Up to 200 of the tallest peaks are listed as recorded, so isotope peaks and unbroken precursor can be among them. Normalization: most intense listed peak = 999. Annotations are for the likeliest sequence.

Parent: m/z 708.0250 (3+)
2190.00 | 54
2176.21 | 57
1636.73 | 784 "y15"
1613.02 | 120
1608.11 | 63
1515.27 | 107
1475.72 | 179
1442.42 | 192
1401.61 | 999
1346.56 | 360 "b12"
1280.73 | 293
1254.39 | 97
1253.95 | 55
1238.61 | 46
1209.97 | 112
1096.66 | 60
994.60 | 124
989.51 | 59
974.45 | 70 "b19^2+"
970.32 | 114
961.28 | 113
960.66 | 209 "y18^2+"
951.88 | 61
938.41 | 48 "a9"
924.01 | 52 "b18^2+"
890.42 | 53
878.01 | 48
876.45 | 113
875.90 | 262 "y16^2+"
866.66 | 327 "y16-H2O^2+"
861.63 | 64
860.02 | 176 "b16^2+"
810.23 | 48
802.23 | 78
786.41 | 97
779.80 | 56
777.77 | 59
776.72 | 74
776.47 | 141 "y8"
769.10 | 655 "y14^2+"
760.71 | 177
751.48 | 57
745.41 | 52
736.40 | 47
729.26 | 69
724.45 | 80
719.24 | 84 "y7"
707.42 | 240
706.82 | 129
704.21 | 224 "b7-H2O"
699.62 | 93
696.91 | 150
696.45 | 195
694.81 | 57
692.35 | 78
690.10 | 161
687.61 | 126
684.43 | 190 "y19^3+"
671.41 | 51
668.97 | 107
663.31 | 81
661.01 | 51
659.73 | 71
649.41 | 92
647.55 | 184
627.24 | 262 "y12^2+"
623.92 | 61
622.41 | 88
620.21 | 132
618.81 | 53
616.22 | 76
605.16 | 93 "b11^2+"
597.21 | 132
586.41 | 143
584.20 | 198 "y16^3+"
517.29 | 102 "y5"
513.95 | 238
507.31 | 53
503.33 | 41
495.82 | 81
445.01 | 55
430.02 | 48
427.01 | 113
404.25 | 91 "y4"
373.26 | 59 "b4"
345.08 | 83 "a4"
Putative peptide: AMGLLVHFPENHGAMLGATR [99%]
Chemical formula: C93H148N28O25S2; Calculated monoisotopic mass: 2121.0612 Da; Precursor error: -3.8 ppm; Protein: 2-hydroxyglutaryl-CoA dehydratase, D-component (dnm_025890, A0A975GME0); Species: Desulfonema magnum; Observed mass: 2121.053 Da

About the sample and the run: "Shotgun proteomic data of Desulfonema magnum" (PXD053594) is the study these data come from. Organism: Desulfonema magnum str. Montpellier. Recorded for this sample: material: cells; medium: phenylacetate; extract: whole-cell lysate, in-solution tryptic digest (shotgun). For digestion, trypsin was used. Measured on Bruker Daltonics amaZon series. The fragment scans are low resolution (about ±0.5 m/z).